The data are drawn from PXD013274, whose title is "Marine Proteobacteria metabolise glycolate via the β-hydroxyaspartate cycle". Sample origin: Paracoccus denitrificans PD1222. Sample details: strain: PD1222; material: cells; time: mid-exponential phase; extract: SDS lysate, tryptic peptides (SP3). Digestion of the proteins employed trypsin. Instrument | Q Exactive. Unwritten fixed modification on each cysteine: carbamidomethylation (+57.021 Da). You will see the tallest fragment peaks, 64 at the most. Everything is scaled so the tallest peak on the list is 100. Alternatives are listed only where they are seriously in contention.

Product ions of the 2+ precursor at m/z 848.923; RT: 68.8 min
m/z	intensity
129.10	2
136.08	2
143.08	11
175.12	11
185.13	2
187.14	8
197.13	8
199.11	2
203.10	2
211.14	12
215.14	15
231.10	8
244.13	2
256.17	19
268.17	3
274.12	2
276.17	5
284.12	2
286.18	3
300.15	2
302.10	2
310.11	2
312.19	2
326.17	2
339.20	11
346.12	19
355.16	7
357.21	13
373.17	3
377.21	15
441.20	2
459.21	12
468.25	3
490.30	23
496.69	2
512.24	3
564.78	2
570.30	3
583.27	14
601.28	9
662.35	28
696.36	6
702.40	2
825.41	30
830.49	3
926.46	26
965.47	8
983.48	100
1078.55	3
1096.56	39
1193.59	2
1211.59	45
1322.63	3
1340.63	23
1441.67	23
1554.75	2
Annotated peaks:
175.12: y1
276.17: y2
377.21: y3
490.30: y4
662.35: y6
825.41: y7
926.46: y8
983.48: y9
1096.56: y10
1211.59: y11
1340.63: y12
1441.67: y13
143.08: b2
256.17: b3
357.21: b4
601.28: b6
965.47: y9-H2O
1078.55: y10-H2O
1193.59: y11-H2O
1322.63: y12-H2O
339.20: b4-H2O
468.25: b5-H2O
583.27: b6-H2O
696.36: b7-H2O
185.13: internal AL
187.14: internal LT-CO
197.13: internal LT-H2O
203.10: internal TT
215.14: internal LT
231.10: internal TE
268.17: internal ALT-H2O
286.18: internal ALT
346.12: internal TED
459.21: internal LTED
136.08: imm. Y
Possible sequences:
  AALTEDLGTYGDITTR 0.99
Mods: none; Elemental formula: C72H117N19O28; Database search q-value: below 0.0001; Protein: Probable nicotinate-nucleotide pyrophosphorylase [carboxylating] (Pden_4430, A1BAF0); Residues: 18-33; Observed mass: 1695.831 Da